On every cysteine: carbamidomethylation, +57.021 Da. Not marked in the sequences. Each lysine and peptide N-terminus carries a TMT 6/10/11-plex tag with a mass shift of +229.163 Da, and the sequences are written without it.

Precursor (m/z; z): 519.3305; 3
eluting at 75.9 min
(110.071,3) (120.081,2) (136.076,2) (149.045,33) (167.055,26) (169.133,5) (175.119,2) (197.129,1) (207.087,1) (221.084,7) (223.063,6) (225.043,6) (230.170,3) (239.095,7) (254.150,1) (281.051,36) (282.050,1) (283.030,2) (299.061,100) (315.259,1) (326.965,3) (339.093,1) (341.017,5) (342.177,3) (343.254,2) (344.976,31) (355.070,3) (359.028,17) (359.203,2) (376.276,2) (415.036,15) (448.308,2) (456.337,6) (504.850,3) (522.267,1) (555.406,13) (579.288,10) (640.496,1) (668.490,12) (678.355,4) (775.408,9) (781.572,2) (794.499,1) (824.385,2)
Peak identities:
* 136.08 = imm(Y)
* 175.12 = y1
* 230.17 = intact tag
* 315.26 = a1
* 342.18 = y3-NH3
* 343.25 = b1
* 359.20 = y3
* 456.34 = b2
* 522.27 = y4
* 555.41 = b3
* 579.29 = y5
* 640.50 = a4
* 668.49 = b4
* 678.36 = y6
* 775.41 = y7
* 781.57 = b5
Candidate: LLVLLPVGYPSR
Confidence: 0.99
Close rivals: -
Chemical formula: C72[13C]4H127N16[15N]O17
Error: -0.2 ppm
Matched intensity: 18%
Cleavages seen: 10 of 11
Protein's organism: Mus musculus
Residues whose order the peaks leave open: P10-S11

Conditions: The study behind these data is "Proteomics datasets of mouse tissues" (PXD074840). The specimen is from Mus musculus. Conditions of this sample: strain: C57BL/6N; sex: male and female mixed in TMT set. The enzyme used for digestion was trypsin. For these measurements the instrument was Orbitrap Exploris 240 and fragmentation was done by HCD.